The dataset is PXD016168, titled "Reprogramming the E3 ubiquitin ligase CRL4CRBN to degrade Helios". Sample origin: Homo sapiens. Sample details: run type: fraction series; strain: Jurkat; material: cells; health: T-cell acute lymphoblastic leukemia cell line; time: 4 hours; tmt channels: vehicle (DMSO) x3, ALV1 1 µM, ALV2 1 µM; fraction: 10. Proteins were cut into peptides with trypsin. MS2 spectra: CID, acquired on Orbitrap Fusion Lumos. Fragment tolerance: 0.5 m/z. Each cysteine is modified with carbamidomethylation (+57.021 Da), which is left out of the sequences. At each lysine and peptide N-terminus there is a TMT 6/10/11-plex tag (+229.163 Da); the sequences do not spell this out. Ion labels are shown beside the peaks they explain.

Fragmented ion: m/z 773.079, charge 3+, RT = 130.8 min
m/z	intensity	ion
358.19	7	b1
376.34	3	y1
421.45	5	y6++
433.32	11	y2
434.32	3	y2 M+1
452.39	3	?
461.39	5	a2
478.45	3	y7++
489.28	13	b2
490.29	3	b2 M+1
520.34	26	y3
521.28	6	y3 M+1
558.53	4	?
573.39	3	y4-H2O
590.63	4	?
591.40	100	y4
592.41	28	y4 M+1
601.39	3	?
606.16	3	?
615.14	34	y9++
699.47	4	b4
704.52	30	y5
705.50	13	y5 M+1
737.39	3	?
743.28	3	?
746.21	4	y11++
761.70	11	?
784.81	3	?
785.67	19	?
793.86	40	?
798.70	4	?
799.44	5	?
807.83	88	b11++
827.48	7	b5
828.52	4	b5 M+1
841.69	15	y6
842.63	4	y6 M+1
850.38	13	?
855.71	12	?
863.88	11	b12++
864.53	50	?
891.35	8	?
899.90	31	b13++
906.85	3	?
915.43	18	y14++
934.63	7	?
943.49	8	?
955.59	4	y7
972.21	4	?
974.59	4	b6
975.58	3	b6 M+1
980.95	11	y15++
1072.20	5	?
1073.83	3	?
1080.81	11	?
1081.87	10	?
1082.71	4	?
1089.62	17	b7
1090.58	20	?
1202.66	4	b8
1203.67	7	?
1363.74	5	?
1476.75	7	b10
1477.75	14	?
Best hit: QMPLQFDLCNHIASGK
Match probability: 0.99
Intensity explained: 65% | Bonds covered: 14 of 15 | Protein: Zinc finger CCCH domain-containing protein 7A (ZC3H7A, Q8IWR0) | Location: 767-782 | Organism: Homo sapiens | Order taken from the database: P3-L4